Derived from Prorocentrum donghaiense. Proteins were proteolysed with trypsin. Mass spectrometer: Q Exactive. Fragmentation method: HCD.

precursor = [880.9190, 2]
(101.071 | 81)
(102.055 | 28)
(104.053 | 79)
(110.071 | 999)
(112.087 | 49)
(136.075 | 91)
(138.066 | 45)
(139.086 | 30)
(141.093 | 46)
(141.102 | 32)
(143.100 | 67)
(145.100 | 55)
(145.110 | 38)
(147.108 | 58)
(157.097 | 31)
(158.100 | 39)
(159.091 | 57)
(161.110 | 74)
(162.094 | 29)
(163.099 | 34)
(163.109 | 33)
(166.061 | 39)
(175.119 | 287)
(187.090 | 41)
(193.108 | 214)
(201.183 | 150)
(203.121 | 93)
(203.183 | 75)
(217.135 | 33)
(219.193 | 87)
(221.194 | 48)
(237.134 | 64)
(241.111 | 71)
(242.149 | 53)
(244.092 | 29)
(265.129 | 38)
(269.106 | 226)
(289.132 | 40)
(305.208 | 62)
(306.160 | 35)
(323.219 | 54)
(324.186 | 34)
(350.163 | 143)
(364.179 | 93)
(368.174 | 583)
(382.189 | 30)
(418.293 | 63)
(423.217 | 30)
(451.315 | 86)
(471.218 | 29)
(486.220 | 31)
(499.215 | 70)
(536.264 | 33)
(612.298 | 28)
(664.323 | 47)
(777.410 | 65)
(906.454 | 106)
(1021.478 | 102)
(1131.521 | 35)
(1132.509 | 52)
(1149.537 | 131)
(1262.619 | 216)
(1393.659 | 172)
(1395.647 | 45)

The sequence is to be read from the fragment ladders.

The precursor is at m/z 880.9190, its charge is 2+, and its neutral mass is 1759.823 Da.

y series, read from the C-terminus, beginning at water plus a proton (19.018):
y1 175.119: +156.101 = R
y2 306.160: +131.041 = M
y4 536.264: +230.104 = possibly E + T, or M + V
y5 664.323: +128.059 = Q
y6 777.410: +113.087 = L/I
y7 906.454: +129.044 = E
y8 1021.478: +115.024 = D
y9 1149.537: +128.059 = Q
y10 1262.619: +113.082 = L/I
y11 1393.659: +131.040 = M
Going from the last y ion to the whole peptide (MH+): 367.17 = a stretch of undetermined residues

In the b series, reading runs from the N-terminus and begins at a proton (1.007):
b ion 368.174: +367.167 = a stretch of undetermined residues
b ion 499.215: +131.041 = M
b ion 612.298: +113.083 = L/I

These steps get as far as [367.167 Da]MLQDELQ[230.104 Da]MR, leaving the gaps open. L stands for leucine or isoleucine, which have the same mass.

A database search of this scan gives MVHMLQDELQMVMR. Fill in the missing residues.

367.167 = MVH (calculated 367.168)
230.104 = MV (calculated 230.109)
Its calculated mass is 1759.824 Da, and the precursor gives 1759.823.

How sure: confident, 99%
Assignments: 101.071 (immonium Q); 102.055 (immonium E); 104.053 (immonium M); 110.071 (immonium H); 112.087 (immonium R-NH3); 175.119 (y1); 203.121 (a2); 237.134 (VH internal); 241.111 (HM-CO internal); 242.149 (LQ internal); 244.092 (QD internal); 269.106 (HM internal); 289.132 (y2-NH3); 306.160 (y2); 350.163 (b3-H2O); 368.174 (b3); 382.189 (HML internal); 471.218 (a4); 486.220 (LQDE internal); 499.215 (b4); 536.264 (y4); 612.298 (b5); 664.323 (y5); 777.410 (y6); 906.454 (y7); 1021.478 (y8); 1131.521 (y9-H2O); 1132.509 (y9-NH3); 1149.537 (y9); 1262.619 (y10); 1393.659 (y11)